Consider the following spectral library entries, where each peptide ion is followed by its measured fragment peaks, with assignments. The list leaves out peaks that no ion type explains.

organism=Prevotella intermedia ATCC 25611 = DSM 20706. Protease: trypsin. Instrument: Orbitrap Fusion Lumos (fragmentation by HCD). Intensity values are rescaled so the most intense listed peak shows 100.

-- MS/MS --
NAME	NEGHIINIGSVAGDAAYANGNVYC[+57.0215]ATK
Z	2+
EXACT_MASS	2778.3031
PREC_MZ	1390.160
#m/z	INTENSITY	Ion
110.071	14	imm(H)
136.076	5	imm(Y)
143.080	5	AA internal
147.113	7	y1
167.093	10	GH-28 internal
195.088	9	GH internal
248.160	13	y2
301.188	5	y3-18
308.172	6	GHI internal
319.198	11	y3
324.130	5	EGH internal
410.178	43	a4
421.146	13	b4-17
438.174	100	b4
479.229	35	y4
523.263	42	a5
534.231	14	b5-17
551.258	95	b5
636.346	16	a6
642.292	35	y5
647.317	8	b6-17
664.342	59	b6
741.360	12	y6
761.358	15	b7-17
778.384	38	b7
855.403	11	y7
874.447	16	b8-17
891.470	49	b8
912.425	23	y8
948.488	10	b9
1026.467	19	y9
1097.505	28	y10
1116.584	12	b11-18
1134.591	7	b11
1205.632	10	b12
1260.567	20	y11
1402.635	16	y13
1517.657	8	y14
1645.723	14	y16
1888.853	14	y19
1889.853	22	y19 isotope
P(correct): 99%

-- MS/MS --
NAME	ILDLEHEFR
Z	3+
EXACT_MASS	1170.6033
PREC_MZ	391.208
#m/z	INTENSITY	Ion
86.096	100	imm(L/I)
102.055	3	imm(E)
110.071	17	imm(H)
112.087	1	imm(R-17)
120.081	2	imm(F)
158.092	4	y1-17
175.119	12	y1
199.181	21	a2
201.123	60	LD-28 internal
215.139	4	LE-28 internal
227.176	4	b2
229.118	27	LD internal
239.114	2	EH-28 internal
243.134	3	LE internal
249.098	8	EH-18 internal
267.109	11	EH internal
294.648	41	y4^2+
322.187	36	y2
342.202	4	b3
350.164	14	y5-18^2+
358.161	2	DLE internal
359.169	6	y5^2+
378.141	2	EHE-18 internal
396.150	3	EHE internal
415.712	12	y6^2+
433.220	4	y3-18
451.230	31	y3
464.219	4	y7-18^2+
473.225	17	y7^2+
495.220	2	DLEH internal
529.767	8	y8^2+
570.275	2	y4-18
571.263	4	y4-17
588.289	65	y4
699.320	11	y5-18
717.331	49	y5
830.415	18	y6
927.431	2	y7-18
945.441	21	y7
P(correct): 99%

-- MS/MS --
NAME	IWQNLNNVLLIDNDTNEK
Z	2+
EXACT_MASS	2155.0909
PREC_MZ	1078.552
#m/z	INTENSITY	Ion
129.102	8	y1-18
159.092	16	imm(W)
214.119	11	NV internal
217.082	9	DT internal
228.134	14	NL internal
243.109	17	QN internal
272.176	27	a2
276.155	6	y2
300.171	43	b2
315.145	21	WQ internal
328.162	7	NNV internal
342.178	7	NLN internal
356.193	15	QNL internal
390.199	14	y3
428.230	15	b3
429.189	10	WQN internal
441.247	9	LNNV internal
491.247	32	y4
514.278	7	a4
525.247	9	b4-17
542.273	22	b4
606.274	16	y5
638.325	7	b5-17
655.357	14	b5
685.353	8	y12-18^2+
720.317	50	y6
817.336	8	y7-18
818.320	11	y7-17
835.344	100	y7
866.415	10	b7-17
920.466	8	y16-17^2+
931.407	8	y8-17
948.429	68	y8
965.485	17	b8-17
1044.492	8	y9-17
1061.513	78	y9
1156.581	7	y10-18
1157.576	12	y10-17
1174.596	90	y10
1273.664	23	y11
1387.705	22	y12
1484.732	11	y13-17
1501.749	35	y13
1614.833	9	y14
1728.868	11	y15
P(correct): 99%

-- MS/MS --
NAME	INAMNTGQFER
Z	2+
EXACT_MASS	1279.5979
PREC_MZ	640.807
#m/z	INTENSITY	Ion
120.080	10	imm(F)
158.092	16	y1-17
175.119	32	y1
186.087	13	NA internal
200.139	9	a2
211.108	11	b2-17
228.134	86	b2
299.172	59	b3
317.128	9	NAM internal
451.231	13	y3
579.288	7	y4
636.310	41	y5
737.359	44	y6
834.378	15	y7-17
851.401	100	y7
965.417	10	y8-17
982.442	71	y8
1036.455	9	y9-17
1053.479	89	y9
1150.494	7	y10-17
1167.520	24	y10
P(correct): 99%